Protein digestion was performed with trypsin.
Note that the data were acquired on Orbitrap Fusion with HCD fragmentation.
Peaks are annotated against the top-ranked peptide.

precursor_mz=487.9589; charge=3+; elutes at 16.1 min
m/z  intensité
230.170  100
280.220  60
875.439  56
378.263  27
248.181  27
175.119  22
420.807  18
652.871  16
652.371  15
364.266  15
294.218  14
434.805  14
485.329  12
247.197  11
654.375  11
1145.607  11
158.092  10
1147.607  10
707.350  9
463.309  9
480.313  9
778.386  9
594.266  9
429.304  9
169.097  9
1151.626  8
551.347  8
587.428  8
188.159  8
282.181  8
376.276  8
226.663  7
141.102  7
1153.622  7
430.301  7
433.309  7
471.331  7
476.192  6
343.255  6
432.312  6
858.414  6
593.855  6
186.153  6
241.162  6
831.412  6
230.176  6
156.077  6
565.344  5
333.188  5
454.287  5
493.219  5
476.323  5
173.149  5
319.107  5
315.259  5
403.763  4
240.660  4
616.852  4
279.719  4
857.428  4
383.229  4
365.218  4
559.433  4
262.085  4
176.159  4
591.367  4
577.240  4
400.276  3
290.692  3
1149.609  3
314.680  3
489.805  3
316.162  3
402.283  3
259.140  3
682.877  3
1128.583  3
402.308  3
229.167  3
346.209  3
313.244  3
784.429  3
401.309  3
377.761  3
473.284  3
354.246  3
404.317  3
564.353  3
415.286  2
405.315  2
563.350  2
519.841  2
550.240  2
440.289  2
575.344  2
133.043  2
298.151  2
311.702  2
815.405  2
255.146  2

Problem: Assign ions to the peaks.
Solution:
ion	m/z
y1 +R	175.119
y3 +GT	333.188
y4 +C(cam)	493.219
y5 +T	594.266
y6 +L	707.350
y7 +A	778.386
y8 +P	875.439
b1 +(tmt)-K(tmt)	587.428
b1^2+	294.218
b3^2+ +PA	378.263
b4^2+ +L	434.805
b5^2+ +T	485.329
b6^2+ +C(cam)	565.344
b7^2+ +G	593.855
y1-17	158.092
y2-17	259.140
y3-17	316.162
y4-17	476.192
y5-17	577.240
y8-18	857.428
y8-17	858.414
b5-18^2+	476.323
a1	559.433
PAL internal	282.181
TC(cam)G internal	319.107
PALT internal	383.229
imm C(cam)	133.043
intact tag	230.170

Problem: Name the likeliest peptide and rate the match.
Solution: (tmt)-K(tmt)PALTC(cam)GTR
Estimated probability: 99%